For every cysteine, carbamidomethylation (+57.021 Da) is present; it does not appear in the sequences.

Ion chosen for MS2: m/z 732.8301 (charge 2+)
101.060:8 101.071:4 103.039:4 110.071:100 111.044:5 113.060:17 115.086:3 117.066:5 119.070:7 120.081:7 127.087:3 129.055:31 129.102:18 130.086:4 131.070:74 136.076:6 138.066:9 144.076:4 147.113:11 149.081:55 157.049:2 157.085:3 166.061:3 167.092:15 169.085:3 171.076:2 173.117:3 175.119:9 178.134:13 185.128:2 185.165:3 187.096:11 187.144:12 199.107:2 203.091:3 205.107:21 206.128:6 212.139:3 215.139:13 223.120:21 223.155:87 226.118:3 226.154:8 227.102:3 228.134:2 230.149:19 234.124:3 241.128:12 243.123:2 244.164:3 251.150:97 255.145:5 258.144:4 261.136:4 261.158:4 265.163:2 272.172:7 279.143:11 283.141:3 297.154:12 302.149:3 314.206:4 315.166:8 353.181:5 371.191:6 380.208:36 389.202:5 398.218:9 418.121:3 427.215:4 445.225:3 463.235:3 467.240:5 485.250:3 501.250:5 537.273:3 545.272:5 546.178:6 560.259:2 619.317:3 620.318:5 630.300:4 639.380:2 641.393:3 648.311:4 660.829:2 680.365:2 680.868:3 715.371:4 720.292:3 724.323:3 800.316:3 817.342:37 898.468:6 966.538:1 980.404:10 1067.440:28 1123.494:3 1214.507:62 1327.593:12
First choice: HLFSYPCCQPR
How sure: confident
Modified residues: only the fixed ones
Elemental formula: C64H93N19O17S2
Theoretical neutral mass: 1463.6438 Da
Error: +1.2 ppm
Backbone bonds with an ion: 9 of 10
Organism: Homo sapiens
What each peak is:
101.071	Imm-Q
110.071	Imm-H
120.081	Imm-F
136.076	Imm-Y
175.119	y1
223.155	a2
226.118	int QP
251.150	b2
255.145	y2-17
261.158	int LF
272.172	y2
380.208	b3-18
398.218	b3
418.121	int PCC
467.240	b4-18
485.250	b4
546.178	int PCCQ
560.259	y4
620.318	a5
630.300	b5-18
648.311	b5
720.292	y5
724.323	p-17(2+)
800.316	y6-17
817.342	y6
980.404	y7
1067.440	y8
1214.507	y9
1327.593	y10

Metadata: Source organism: Homo sapiens. Sample conditions: run type: fraction series; strain: MHCC97H; material: cells; health: hepatocellular carcinoma; method: Q Exactive, data-dependent LC-MS/MS. Fragmentation was done with HCD.